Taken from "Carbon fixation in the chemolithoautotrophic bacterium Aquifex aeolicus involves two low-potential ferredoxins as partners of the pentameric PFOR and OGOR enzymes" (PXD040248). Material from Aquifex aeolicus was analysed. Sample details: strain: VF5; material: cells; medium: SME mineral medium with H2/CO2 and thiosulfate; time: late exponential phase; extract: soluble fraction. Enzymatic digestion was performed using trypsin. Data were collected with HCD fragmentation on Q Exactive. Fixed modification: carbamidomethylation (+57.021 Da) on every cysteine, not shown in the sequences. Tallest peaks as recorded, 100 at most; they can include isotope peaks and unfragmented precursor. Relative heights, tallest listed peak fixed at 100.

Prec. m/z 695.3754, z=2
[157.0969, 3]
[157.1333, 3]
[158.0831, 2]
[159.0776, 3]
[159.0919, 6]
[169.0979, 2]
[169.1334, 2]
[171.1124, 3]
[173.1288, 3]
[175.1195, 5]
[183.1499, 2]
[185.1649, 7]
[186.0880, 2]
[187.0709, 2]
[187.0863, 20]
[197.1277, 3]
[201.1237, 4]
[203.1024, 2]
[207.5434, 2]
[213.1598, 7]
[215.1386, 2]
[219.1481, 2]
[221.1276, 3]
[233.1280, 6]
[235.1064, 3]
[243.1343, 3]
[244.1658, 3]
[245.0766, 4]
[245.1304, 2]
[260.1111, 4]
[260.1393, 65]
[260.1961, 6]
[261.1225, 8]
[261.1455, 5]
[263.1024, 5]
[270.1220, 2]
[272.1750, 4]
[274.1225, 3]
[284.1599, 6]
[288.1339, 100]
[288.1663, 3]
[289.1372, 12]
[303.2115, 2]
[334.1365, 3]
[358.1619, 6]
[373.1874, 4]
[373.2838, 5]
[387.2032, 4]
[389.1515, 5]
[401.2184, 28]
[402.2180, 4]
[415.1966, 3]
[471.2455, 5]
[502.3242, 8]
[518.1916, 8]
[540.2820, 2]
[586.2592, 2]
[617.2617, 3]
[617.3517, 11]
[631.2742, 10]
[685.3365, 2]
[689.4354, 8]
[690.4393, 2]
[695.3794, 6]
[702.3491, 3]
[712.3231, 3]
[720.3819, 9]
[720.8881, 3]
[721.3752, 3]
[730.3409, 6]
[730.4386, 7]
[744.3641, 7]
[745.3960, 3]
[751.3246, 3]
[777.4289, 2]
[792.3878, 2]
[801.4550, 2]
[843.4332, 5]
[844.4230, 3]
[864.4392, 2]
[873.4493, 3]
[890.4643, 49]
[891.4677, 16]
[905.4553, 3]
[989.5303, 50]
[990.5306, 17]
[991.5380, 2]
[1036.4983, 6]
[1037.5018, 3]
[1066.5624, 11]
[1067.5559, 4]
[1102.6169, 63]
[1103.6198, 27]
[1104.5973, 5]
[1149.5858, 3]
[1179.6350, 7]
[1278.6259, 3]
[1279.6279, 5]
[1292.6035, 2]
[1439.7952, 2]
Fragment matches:
159.0919	imm. W
185.1649	LV-CO internal
213.1598	LV internal
215.1386	EI-CO internal
243.1343	EI internal
245.0766	DE internal
260.1393	a2
260.1961	y2
261.1455	a2 iso1
270.1220	b2-H2O
274.1225	CL internal
288.1339	b2
289.1372	b2 iso1
358.1619	LDE internal
373.1874	LVC internal
373.2838	y3
389.1515	CLD internal
401.2184	b3
402.2180	b3 iso1
471.2455	LDEI internal
502.3242	y4
518.1916	CLDE internal
617.3517	y5
695.3794	p++
730.4386	y6
873.4493	y7-NH3
890.4643	y7
891.4677	y7 iso1
989.5303	y8
990.5306	y8 iso1
991.5380	y8 iso2
1102.6169	y9
1103.6198	y9 iso1
Shortlist: {"TWLVCLDEILK": "confident, 99%"}
Molecular formula: C64H104N14O18S
Explained intensity: 67%
Bonds covered: 8 of 10
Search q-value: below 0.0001
Neutral mass: 1388.736 Da